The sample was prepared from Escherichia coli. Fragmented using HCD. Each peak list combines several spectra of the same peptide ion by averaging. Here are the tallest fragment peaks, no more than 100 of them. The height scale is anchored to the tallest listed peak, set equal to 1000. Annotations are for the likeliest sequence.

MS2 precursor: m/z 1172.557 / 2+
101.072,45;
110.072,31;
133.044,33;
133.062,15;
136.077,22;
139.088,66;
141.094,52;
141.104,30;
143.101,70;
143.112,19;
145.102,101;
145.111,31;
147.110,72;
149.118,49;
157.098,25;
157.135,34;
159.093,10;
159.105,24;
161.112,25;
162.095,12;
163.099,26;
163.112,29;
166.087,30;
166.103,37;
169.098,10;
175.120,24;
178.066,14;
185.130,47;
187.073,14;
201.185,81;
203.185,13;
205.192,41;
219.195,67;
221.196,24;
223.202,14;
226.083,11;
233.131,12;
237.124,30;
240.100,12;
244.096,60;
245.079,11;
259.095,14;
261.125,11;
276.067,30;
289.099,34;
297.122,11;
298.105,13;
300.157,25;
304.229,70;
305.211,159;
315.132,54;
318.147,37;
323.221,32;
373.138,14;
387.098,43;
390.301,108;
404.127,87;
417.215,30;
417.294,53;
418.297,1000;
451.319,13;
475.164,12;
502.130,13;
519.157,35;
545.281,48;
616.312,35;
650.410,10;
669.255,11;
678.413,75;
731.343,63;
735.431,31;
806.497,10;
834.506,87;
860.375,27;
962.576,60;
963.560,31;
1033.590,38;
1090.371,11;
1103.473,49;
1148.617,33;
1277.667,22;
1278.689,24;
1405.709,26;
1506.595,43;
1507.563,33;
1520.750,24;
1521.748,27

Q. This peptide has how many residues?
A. 18 residues.

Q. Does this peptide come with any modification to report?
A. Yes, the peptide bears an iTRAQ 8-plex tag on the N-terminus and carbamidomethylation on C12.

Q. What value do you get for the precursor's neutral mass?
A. A neutral mass of 2343.099 Da follows from (m/z − 1.00728) × 2.

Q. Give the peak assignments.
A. y_1 166.087, y_2 237.124, b_1 418.297, b_3 678.413, b_4 735.431, b_5 834.506, b_6 962.576, b_7 1033.590, b_8 1148.617, b_9 1277.667, b_10 1405.709, b_11 1520.750, a_1 390.301, a_3 650.410, a_5 806.497, internal DAI 300.157, internal QAD 315.132, internal PYG 318.147, internal DEQ 373.138, internal QDC(cam) 404.127, internal PYGV 417.215, internal C(cam)QDA 475.164, internal DC(cam)QD 519.157, internal PYGVQA 616.312, immonium Q 101.072, immonium C(cam) 133.044, immonium Y 136.077, whole tag 305.211, b_9 isotope 1278.689, b_11 isotope 1521.748

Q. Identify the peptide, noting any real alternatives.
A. (itraq8)-LPYGVQADEQDC(cam)QDAIAF
Reliability: 99%